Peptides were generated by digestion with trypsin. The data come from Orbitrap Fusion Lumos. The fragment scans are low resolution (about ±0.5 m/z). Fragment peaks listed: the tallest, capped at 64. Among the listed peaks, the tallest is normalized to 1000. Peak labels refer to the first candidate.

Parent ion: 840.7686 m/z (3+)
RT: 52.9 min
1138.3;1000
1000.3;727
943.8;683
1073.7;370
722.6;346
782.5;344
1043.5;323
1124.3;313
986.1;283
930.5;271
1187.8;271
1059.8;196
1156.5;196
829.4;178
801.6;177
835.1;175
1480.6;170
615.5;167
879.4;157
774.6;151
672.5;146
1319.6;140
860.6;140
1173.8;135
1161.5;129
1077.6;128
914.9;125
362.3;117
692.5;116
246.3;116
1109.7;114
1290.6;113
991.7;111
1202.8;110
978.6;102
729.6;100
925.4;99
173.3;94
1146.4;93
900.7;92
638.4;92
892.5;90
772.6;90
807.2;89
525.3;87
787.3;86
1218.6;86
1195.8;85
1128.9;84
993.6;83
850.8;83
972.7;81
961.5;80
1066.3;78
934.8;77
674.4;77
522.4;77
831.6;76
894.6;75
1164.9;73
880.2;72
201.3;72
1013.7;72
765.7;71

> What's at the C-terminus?
Lysine, symbol K.

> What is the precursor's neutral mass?
Evaluating 3 × (m/z − 1.00728) gives 2519.284 Da.

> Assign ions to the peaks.
- 246.3: y2
- 522.4: y4
- 672.5: b6
- 674.4: y6-H2O
- 692.5: y6
- 722.6: b12^2+
- 801.6: b7
- 835.1: prec-H2O^3+
- 850.8: b15^2+
- 860.6: y16^2+
- 879.4: b16^2+
- 914.9: b17^2+
- 925.4: y17^2+
- 943.8: b18^2+
- 961.5: y10-NH3
- 978.6: y10
- 1000.3: b19^2+
- 1073.7: b20^2+
- 1077.6: y11
- 1138.3: b21^2+
- 1187.8: b22^2+

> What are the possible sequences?
  IVSRTDELREEDVGTGAGLFEVK	0.99

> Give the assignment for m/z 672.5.
The m/z 672.5 peak is b6, meaning the first 6 residues (IVSRTD), charge 1+.

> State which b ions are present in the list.
b6, b7, b12, b15, b16, b17, b18, b19, b20, b21 and b22.